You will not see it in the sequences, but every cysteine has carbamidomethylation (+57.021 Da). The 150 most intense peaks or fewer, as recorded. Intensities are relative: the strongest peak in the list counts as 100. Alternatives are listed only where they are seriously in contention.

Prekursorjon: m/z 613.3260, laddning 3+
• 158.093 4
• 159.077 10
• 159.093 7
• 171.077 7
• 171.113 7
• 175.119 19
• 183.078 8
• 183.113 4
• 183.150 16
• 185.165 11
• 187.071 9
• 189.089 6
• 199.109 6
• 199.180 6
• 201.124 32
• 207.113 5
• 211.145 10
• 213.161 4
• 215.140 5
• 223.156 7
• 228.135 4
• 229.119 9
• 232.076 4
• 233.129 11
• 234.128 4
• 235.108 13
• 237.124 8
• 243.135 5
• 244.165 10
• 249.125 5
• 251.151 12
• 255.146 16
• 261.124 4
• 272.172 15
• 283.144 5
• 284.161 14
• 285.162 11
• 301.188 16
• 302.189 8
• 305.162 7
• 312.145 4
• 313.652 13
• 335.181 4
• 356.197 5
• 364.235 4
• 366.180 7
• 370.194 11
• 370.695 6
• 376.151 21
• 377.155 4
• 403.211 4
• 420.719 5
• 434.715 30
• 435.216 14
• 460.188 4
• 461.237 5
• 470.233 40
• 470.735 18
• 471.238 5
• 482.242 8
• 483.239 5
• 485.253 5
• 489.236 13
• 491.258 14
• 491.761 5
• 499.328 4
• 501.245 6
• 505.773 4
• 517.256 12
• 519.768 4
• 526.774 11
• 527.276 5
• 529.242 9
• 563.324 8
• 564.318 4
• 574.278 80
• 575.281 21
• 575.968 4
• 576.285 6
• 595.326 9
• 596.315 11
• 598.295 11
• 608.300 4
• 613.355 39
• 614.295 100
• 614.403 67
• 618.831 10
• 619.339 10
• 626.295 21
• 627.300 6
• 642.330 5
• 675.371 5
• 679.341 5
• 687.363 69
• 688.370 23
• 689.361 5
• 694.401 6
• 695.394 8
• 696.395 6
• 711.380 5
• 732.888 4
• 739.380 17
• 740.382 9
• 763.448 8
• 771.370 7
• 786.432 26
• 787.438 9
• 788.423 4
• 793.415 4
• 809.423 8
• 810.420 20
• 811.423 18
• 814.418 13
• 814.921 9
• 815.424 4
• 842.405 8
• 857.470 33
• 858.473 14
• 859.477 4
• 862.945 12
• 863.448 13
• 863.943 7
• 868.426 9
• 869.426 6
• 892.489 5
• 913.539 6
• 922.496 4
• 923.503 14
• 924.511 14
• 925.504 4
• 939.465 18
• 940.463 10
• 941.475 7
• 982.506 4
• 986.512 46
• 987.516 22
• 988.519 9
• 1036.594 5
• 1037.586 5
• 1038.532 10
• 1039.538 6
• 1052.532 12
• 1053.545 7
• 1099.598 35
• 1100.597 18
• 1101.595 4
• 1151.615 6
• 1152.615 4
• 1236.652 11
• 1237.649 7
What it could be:
1. LPYDLHLEAVLGNMPR, probability 0.99
PTMs: none
Formula: C83H132N22O23S
Monoisotopic mass: 1836.9556 Da
Precursor error: +0.3 ppm
Explained intensity: 51%
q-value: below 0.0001
Protein: Phosphoribosylformylglycinamidine synthase (A0A8R1WNH8)
Protein's organism: Bombyx mori
Residues the ladder does not order: none
Marked peaks:
* 175.119 = y1
* 272.172 = y2
* 403.211 = y3
* 517.256 = y4
* 574.278 = y5
* 687.363 = y6
* 786.432 = y7
* 857.470 = y8
* 986.512 = y9
* 1099.598 = y10
* 1236.652 = y11
* 618.831 = y11++
* 675.371 = y12++
* 732.888 = y13++
* 814.418 = y14++
* 862.945 = y15++
* 211.145 = b2
* 489.236 = b4
* 739.380 = b6
* 370.194 = b6++
* 491.258 = b8++
* 526.774 = b9++
* 1151.615 = b10
* 158.093 = y1-NH3
* 255.146 = y2-NH3
* 356.197 = b3-H2O
* 183.150 = a2
* 461.237 = a4
* 711.380 = a6
* 171.113 = internal-AV
* 185.165 = internal-VL-CO
* 201.124 = internal-DL-CO
* 213.161 = internal-VL
* 215.140 = internal-LE-CO
* 223.156 = internal-LH-CO
* 229.119 = internal-DL
* 233.129 = internal-PY-CO
* 243.135 = internal-LE
* 251.151 = internal-LH
* 261.124 = internal-PY
* 364.235 = internal-LHL
* 366.180 = internal-DLH
* 376.151 = internal-PYD
* 529.242 = internal-YDLH
* 626.295 = internal-PYDLH
* 370.695 = b6++ 13C
* 377.155 = internal-PYD 13C
* 491.761 = b8++ 13C
* 527.276 = b9++ 13C
* 575.281 = y5 13C
* 576.285 = y5 13C2
* 627.300 = internal-PYDLH 13C
* 688.370 = y6 13C
* 740.382 = b6 13C
* 787.438 = y7 13C
* 814.921 = y14++ 13C
* 815.424 = y14++ 13C2
* 858.473 = y8 13C
* 859.477 = y8 13C2
* 863.448 = y15++ 13C
* 863.943 = y15++ 13C2
* 987.516 = y9 13C
* 988.519 = y9 13C2
* 1100.597 = y10 13C
* 1101.595 = y10 13C2
* 1152.615 = b10 13C
* 1237.649 = y11 13C

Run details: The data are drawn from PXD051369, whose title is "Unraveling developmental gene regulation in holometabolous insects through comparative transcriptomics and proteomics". The sample comes from Bombyx mori. Developmental time course of the silkworm Bombyx mori covering egg, larval, pupal and adult stages, profiled by paired proteomics and 3' RNA-seq from the same whole-animal samples. Five pooled replicates per timepoint were measured by label-free single-shot proteomics to characterise stage-specific protein dynamics and compare them with transcripts and with Drosophila melanogaster. Sample details: material: whole animal; time: pupa, day 3 post-pupation; stage: pupa. Proteins were cut into peptides with trypsin. The fragmentation method was HCD, and the measurements were made on Orbitrap Exploris 480.